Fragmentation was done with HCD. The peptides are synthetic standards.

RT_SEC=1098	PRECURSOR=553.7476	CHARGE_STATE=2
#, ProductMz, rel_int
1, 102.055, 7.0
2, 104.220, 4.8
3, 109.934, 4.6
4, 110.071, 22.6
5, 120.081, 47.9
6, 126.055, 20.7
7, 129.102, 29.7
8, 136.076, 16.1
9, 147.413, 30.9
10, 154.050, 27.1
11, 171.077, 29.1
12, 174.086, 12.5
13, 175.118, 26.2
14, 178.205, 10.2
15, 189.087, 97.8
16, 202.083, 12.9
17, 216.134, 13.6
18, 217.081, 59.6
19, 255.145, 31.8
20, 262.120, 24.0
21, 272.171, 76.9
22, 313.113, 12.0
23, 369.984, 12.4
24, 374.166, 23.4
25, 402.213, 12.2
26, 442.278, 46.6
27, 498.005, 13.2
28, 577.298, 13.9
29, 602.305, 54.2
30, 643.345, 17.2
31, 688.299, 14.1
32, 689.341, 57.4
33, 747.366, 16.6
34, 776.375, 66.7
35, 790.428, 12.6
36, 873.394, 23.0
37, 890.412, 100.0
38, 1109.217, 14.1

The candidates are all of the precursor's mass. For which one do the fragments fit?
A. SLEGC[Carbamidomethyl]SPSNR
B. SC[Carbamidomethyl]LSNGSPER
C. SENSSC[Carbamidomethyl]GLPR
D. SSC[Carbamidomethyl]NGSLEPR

C; SENSSC[Carbamidomethyl]GLPR. Matched b and y ions by option: 1 for A, 1 for B, 8 for C and 2 for D.

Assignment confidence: firm
Assigned peaks: {"890.412": "y8+", "189.087": "a2+", "272.171": "y2+", "776.375": "y7+", "217.081": "b2+", "689.341": "y6+", "602.305": "y5+", "442.278": "y4+", "255.145": "y2-NH3+", "175.118": "y1+", "873.394": "y8-NH3+", "202.083": "int. NS", "174.086": "int. NS-CO", "313.113": "b3-H2O+", "102.055": "immonium E"}